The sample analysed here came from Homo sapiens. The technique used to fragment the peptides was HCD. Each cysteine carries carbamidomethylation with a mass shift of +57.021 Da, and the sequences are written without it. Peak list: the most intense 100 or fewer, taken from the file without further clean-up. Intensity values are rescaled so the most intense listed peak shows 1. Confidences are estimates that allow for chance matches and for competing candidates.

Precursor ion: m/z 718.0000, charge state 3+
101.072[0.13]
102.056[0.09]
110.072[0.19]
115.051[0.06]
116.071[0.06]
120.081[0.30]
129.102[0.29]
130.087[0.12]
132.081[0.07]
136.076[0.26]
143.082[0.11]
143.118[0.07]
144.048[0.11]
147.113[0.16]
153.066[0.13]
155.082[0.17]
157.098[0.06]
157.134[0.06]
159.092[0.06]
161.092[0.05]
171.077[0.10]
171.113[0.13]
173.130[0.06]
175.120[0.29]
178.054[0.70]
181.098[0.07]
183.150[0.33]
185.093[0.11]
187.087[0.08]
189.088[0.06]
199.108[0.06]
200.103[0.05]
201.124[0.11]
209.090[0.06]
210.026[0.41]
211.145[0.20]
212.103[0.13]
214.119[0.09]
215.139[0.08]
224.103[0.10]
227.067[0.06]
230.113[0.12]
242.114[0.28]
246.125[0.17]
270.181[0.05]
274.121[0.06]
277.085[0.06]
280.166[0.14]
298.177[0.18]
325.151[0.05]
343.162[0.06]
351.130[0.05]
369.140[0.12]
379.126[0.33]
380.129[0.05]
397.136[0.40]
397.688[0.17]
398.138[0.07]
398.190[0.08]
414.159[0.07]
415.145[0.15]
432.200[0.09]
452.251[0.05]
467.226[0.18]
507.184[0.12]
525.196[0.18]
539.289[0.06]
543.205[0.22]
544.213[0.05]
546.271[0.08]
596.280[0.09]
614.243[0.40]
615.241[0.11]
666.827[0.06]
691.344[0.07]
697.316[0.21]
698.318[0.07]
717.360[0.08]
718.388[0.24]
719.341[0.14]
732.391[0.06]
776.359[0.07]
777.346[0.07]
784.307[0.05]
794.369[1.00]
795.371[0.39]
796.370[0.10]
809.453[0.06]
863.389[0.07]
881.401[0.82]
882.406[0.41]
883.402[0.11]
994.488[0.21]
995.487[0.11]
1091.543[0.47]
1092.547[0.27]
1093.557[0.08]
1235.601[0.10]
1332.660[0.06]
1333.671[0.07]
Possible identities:
1) QDSTQASTPGSPLSPTEYER at M+1	high, 90%
Theoretical neutral mass: 2149.9764 Da
Share of listed intensity explained: 51%
Bonds covered: 9 of 19
Source protein: Acrosin-binding protein (ACRBP, Q8NEB7)
Protein's organism: Homo sapiens
Residues the ladder does not order: Q1-T8, G10-S11, T16-E17, Y18-E19
Identified fragments:
| m/z | ion |
|---|---|
| 794.369 | y6 |
| 881.401 | y7 |
| 1091.543 | y9 |
| 882.406 | y7 isotope |
| 614.243 | b6-NH3 |
| 795.371 | y6 isotope |
| 175.120 | y1 |
| 242.114 | internal PGS |
| 1092.547 | y9 isotope |
| 136.076 | Imm-Y |
| 543.205 | b5-NH3 |
| 994.488 | y8 |
| 697.316 | y5 |
| 467.226 | y3 |
| 298.177 | internal SPL |
| 397.688 | y6 2+ |
| 415.145 | b4-NH3 |
| 280.166 | internal SPL-H2O |
| 101.072 | a1 |
| 615.241 | b6-NH3 isotope |
| 995.487 | y8 isotope |
| 883.402 | y7 2nd isotope |
| 1235.601 | y11 |
| 796.370 | y6 2nd isotope |
| 224.103 | internal PGS-H2O |
| 432.200 | y7-H2O 2+ |
| 102.056 | Imm-E |
| 1093.557 | y9 2nd isotope |
| 546.271 | y9 2+ |
| 398.190 | y6 2+ isotope |
| 776.359 | y6-H2O |
| 863.389 | y7-H2O |
| 698.318 | y5 isotope |
| 414.159 | b4-H2O |
| 777.346 | y6-NH3 |
| 666.827 | y12 2+ |
| 227.067 | b2-NH3 |
| 343.162 | internal STPG |
| 452.251 | internal PGSPL |
| 544.213 | b5-NH3 isotope |